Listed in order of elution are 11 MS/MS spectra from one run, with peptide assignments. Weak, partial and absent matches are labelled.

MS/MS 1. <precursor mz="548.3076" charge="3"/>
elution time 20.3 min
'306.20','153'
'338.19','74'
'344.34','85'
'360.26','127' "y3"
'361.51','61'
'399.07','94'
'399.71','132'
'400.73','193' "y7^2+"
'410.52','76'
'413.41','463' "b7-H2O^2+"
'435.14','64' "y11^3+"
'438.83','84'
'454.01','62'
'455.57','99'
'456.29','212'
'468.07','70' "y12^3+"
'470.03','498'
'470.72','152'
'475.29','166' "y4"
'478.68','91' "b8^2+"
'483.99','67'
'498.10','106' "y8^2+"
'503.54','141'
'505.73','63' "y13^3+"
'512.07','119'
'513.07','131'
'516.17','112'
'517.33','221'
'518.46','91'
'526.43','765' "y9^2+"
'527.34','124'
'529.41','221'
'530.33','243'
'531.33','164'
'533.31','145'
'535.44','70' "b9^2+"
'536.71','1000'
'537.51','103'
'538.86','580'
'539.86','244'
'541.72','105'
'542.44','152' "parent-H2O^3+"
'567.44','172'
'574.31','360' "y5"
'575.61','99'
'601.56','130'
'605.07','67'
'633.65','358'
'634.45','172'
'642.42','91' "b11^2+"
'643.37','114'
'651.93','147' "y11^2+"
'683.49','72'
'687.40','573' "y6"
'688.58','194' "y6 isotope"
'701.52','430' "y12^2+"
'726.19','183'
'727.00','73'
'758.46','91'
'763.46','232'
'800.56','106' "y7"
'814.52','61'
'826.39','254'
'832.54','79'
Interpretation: QLVNHGH[Carbamidomethyl]ILVDGKR, favoured; or QLVNH[Carbamidomethyl]GHILVDGKR, outside chance
Too few site-determining ions to place the modification firmly.

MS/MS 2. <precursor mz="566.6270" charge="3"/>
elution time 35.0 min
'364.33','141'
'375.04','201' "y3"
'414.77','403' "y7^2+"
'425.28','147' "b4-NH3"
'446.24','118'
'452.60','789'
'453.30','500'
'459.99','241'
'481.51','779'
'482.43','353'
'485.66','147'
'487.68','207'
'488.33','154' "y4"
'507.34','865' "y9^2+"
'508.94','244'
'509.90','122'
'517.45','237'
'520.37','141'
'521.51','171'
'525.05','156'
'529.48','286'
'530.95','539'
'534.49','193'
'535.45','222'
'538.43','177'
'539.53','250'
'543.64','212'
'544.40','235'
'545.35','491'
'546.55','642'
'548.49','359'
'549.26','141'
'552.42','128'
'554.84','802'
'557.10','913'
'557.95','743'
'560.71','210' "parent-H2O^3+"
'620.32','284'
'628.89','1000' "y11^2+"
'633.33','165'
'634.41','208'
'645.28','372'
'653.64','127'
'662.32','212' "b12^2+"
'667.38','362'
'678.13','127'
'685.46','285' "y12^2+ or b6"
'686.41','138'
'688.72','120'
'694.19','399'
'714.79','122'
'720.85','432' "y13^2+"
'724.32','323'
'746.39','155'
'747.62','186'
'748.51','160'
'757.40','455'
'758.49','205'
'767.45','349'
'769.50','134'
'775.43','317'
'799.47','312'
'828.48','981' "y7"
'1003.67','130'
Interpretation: QQ[Deamidated]ALNEGKPENIVEK, uncertain; or Q[Deamidated]QALNEGKPENIVEK, uncertain
Too few site-determining ions to place the modification firmly.
Protein: Elongation factor Ts (tsf, A6QGF7)
Position in protein: 212-226

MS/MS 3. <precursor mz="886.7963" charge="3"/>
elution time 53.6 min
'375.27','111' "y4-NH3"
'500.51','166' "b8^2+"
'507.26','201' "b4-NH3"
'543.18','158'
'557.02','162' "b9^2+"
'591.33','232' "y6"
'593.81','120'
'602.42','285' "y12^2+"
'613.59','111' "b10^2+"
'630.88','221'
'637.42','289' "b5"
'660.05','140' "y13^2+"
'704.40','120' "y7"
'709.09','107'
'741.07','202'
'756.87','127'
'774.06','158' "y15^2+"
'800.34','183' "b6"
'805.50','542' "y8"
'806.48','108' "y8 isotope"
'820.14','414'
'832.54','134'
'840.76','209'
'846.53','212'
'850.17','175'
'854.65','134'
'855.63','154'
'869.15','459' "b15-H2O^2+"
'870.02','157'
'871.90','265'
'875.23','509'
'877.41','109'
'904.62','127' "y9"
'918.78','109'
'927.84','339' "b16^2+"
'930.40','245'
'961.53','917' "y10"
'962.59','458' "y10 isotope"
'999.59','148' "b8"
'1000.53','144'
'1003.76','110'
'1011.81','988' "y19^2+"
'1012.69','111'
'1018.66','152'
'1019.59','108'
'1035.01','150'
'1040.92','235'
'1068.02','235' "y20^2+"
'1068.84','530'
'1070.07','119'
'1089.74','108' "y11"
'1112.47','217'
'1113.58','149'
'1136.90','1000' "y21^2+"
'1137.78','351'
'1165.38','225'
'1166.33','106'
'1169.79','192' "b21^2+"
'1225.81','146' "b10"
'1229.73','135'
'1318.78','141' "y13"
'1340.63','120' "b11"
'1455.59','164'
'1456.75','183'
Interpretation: [Carbamidomethyl]-SNKHIYAQIIDDNKGVTLAQASSK, uncertain; or SNKH[Carbamidomethyl]IYAQIIDDNKGVTLAQASSK, outside chance; or SNK[Carbamidomethyl]HIYAQIIDDNKGVTLAQASSK, outside chance
Too few site-determining ions to place the modification firmly.

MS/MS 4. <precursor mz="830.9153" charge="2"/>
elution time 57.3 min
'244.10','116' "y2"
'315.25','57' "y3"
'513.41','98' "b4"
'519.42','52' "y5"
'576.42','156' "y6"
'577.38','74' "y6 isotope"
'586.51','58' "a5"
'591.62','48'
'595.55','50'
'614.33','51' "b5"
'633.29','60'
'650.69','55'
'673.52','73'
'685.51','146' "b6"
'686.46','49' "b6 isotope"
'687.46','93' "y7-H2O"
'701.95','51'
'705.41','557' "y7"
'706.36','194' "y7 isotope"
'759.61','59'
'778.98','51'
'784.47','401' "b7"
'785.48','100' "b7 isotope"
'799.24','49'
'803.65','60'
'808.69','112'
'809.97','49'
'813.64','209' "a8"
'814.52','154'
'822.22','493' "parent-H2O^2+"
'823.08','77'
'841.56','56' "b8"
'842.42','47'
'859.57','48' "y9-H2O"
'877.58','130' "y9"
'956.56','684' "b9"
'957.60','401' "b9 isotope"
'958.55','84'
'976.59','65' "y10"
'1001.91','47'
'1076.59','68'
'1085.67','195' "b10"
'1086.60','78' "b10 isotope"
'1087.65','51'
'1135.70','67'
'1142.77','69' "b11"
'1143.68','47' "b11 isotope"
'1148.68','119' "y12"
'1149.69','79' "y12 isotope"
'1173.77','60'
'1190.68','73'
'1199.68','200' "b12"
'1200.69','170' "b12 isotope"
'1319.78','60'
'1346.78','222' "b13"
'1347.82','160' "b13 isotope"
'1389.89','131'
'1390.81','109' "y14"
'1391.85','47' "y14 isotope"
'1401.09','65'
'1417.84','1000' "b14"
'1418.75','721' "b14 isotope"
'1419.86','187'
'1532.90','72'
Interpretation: [Carbamidomethyl]-RGLETAVGDEGGFAPK, uncertain; or RGLE[Carbamidomethyl]TAVGDEGGFAPK, outside chance
Too few site-determining ions to place the modification firmly.

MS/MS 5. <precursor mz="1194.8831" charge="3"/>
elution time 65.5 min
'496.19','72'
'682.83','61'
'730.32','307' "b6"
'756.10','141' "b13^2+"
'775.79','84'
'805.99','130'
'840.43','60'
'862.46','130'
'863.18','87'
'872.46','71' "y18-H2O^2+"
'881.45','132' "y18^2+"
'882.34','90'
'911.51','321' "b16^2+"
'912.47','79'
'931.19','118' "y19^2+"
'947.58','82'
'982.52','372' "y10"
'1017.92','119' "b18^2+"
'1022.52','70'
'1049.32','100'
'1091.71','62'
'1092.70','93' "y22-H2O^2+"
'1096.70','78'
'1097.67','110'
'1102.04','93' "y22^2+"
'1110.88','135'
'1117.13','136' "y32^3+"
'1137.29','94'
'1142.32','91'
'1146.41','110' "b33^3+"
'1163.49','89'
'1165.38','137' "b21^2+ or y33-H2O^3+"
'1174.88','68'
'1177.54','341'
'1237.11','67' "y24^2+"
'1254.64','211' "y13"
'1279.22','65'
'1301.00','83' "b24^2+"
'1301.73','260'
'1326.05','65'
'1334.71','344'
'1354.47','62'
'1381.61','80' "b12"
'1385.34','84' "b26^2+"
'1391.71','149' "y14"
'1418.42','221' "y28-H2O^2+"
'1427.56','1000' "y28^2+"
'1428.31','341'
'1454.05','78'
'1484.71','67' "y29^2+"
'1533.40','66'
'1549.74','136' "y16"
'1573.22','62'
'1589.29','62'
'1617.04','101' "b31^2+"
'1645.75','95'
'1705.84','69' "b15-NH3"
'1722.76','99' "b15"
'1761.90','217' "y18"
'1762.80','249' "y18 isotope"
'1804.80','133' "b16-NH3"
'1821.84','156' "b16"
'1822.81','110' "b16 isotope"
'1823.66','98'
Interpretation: AYHENN[Deamidated]GEGHRDEVIVPDSAHGTNPASASFAGFK, favoured

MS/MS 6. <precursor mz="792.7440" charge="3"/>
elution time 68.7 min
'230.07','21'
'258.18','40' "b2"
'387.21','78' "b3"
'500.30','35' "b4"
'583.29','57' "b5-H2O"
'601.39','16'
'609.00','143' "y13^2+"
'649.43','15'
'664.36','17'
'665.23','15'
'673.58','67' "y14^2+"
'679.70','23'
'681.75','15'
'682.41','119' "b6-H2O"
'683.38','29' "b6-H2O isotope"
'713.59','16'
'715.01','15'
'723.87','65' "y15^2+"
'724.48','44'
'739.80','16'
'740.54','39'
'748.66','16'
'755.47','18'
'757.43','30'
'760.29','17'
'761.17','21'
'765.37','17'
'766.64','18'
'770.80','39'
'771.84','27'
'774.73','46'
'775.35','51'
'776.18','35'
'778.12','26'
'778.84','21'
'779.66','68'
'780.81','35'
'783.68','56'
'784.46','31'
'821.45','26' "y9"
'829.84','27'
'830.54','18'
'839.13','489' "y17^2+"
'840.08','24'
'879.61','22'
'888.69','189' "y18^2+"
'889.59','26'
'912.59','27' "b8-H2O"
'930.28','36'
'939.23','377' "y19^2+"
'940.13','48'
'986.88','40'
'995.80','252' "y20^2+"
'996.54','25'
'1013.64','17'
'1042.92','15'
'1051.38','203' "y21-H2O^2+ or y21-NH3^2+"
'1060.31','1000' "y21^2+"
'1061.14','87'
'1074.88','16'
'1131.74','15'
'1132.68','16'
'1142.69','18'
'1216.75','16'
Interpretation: [Carbamidomethyl]-TVELTVTETEPGIKGDTATGATK, outside chance

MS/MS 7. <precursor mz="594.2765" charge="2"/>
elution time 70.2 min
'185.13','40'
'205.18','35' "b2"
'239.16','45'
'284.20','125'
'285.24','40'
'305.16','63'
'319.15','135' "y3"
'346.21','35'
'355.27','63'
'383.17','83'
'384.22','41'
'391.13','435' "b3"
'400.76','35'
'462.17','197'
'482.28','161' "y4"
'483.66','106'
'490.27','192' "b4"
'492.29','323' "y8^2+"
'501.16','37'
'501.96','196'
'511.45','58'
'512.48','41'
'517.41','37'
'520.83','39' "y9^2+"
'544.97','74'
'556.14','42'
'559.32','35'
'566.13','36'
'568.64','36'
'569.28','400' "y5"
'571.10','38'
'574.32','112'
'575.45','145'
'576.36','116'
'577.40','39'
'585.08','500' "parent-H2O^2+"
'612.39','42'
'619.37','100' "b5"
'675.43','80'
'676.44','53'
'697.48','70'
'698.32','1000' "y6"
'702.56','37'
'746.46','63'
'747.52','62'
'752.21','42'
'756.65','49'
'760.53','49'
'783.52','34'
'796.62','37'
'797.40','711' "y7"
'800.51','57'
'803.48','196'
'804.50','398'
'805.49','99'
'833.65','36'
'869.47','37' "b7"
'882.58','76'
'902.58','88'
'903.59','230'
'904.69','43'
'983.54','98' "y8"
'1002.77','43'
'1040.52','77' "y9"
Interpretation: FGWVQ[Deamidated]SYGSR, secure
Formula: C55H74N14O16
Cleavages seen: 7 of 9
Protein: 5-methyltetrahydropteroyltriglutamate--homocysteine methyltransferase (metE, A6QE38)
Position in protein: 495-504

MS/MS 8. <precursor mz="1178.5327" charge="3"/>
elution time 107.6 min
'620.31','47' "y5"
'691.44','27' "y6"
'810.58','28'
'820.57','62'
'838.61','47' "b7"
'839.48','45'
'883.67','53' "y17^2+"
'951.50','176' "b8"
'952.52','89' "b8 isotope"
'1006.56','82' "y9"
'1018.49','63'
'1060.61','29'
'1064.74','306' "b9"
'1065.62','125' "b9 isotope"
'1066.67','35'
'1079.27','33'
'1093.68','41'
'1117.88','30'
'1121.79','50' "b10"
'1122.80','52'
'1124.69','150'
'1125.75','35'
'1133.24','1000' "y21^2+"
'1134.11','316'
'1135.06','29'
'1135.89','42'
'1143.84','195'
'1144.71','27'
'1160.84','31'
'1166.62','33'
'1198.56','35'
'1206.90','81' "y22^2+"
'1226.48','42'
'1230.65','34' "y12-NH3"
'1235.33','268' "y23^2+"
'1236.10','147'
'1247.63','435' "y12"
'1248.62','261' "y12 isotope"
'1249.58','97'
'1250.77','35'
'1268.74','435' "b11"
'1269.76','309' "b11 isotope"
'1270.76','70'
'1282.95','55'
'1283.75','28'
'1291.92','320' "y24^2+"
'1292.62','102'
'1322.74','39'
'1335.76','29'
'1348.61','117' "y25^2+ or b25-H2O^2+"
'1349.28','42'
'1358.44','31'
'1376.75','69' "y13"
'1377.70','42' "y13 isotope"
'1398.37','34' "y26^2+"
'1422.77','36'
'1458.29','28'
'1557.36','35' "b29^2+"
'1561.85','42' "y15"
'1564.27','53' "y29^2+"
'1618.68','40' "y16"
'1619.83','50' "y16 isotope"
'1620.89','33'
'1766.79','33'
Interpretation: YKDQGFVILGFPC[Carbamidomethyl]N[Deamidated]QFGGQEPGSGEEAAQNC[Carbamidomethyl]K, uncertain; or YKDQGFVILGFPC[Carbamidomethyl]NQ[Deamidated]FGGQEPGSGEEAAQNC[Carbamidomethyl]K, outside chance; or YKDQGFVILGFPC[Carbamidomethyl]NQFGGQ[Deamidated]EPGSGEEAAQNC[Carbamidomethyl]K, outside chance
Too few site-determining ions to place the modification firmly.
Protein: Glutathione peroxidase homolog BsaA (bsaA, P64290)
Position in protein: 52-83

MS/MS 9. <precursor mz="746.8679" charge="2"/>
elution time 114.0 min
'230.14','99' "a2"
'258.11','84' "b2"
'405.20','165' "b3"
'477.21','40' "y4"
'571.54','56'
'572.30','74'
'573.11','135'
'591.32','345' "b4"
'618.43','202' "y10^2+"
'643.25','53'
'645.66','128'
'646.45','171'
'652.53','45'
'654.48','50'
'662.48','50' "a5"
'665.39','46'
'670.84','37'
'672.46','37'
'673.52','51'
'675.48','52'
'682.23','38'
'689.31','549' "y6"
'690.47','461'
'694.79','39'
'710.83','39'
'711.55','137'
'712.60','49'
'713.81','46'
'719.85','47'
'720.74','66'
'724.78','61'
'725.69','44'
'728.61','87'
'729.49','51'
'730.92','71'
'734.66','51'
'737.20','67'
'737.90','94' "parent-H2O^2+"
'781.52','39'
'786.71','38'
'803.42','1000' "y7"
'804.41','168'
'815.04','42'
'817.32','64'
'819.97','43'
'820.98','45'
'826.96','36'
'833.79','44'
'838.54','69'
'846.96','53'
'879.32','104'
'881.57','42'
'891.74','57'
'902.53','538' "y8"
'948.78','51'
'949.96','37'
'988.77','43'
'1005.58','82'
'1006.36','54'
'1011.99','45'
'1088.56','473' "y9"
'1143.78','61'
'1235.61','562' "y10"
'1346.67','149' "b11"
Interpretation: [Carbamidomethyl]-SLFWVNPDC[Carbamidomethyl]GLK, favoured

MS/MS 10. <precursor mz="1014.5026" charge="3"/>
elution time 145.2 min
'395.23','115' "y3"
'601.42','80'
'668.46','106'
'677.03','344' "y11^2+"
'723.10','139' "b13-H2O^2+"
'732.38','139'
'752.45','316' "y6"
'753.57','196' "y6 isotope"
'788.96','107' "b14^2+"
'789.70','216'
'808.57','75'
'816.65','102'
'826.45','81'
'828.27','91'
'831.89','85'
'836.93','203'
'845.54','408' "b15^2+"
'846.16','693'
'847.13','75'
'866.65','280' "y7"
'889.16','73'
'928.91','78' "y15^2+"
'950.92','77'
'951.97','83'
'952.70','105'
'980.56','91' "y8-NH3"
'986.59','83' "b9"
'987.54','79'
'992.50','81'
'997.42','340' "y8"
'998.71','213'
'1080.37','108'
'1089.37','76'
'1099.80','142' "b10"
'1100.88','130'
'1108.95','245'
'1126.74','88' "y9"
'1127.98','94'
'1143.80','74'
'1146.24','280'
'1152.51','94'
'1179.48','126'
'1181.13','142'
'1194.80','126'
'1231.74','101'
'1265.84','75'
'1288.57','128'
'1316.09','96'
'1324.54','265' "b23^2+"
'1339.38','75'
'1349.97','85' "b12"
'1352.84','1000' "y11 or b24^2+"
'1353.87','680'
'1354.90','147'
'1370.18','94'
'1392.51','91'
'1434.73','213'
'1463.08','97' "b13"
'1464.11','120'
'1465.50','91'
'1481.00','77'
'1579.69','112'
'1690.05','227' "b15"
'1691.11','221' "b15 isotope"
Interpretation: [Carbamidomethyl]-TLDIGGDKELSYLNLPEEMNPFLGYR, outside chance; or TLDIGGDK[Carbamidomethyl]ELSYLNLPEEMNPFLGYR, outside chance
Too few site-determining ions to place the modification firmly.

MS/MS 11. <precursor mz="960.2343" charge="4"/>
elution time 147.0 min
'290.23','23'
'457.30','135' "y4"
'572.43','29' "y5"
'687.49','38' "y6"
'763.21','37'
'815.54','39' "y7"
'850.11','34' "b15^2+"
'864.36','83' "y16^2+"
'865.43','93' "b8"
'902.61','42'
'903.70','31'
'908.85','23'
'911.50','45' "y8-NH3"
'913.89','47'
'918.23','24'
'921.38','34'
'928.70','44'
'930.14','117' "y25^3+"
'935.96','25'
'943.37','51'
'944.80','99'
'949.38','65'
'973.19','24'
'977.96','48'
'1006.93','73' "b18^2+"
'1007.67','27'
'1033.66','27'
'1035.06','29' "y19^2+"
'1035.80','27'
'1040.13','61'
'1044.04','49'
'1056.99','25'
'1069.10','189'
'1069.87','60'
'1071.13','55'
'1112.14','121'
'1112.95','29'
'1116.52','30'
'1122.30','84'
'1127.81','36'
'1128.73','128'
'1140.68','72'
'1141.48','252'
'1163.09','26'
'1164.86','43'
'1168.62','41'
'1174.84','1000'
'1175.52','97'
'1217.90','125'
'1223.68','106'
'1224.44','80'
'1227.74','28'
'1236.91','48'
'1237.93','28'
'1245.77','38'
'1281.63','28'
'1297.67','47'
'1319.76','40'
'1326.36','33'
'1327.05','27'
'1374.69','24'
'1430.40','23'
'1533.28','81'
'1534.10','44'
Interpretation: LFTSESVTEGH[Carbamidomethyl]PDKIADQVSDAILDAILKDDPNAR, outside chance; or [Carbamidomethyl]-LFTSESVTEGHPDKIADQVSDAILDAILKDDPNAR, outside chance; or LFTSESVTE[Carbamidomethyl]GHPDKIADQVSDAILDAILKDDPNAR, outside chance; or LFTSESVTEGHPDK[Carbamidomethyl]IADQVSDAILDAILKDDPNAR, outside chance
Too few site-determining ions to place the modification firmly.

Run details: The biological source of the sample is Staphylococcus aureus subsp. aureus str. Newman. Recorded for this sample: strain: Newman; material: cells; medium: chemically defined medium without methionine; treatment: methionine addition after methionine deprivation; dose: 10 mM methionine; time: 60 min after methionine addition; method: Orbitrap Elite, label-free. Digested with trypsin. The fragments were produced by CID. Fragment tolerance: 0.5 m/z.